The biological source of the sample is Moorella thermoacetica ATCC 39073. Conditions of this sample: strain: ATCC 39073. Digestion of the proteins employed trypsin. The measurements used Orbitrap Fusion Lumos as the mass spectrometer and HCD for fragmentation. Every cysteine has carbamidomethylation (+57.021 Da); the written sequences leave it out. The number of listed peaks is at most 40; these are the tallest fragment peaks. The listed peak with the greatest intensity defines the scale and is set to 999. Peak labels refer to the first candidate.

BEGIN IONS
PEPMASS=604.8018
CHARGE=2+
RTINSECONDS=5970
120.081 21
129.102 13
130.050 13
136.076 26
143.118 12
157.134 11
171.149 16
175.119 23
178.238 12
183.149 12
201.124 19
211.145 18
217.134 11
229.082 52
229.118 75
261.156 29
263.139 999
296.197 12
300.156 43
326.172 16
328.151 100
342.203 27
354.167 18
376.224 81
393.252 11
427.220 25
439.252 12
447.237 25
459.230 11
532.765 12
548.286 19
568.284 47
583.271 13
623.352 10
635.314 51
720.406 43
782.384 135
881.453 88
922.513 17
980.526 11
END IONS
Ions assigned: 120.08 is imm. F | 129.10 is y1-18 | 229.08 is b2 | 261.16 is y3 | 300.16 is a3 | 328.15 is b3 | 427.22 is b4 | 447.24 is y4 | 548.29 is y5 | 635.31 is y6 | 782.38 is y7 | 881.45 is y8 | 980.53 is y9
Best candidate: [Acetyl]-GEVVFSTWGGK
Est. probability: 0.99
Runners-up: none
Modified residues: acetylation on the N-terminus | Cleavages seen: 7 of 10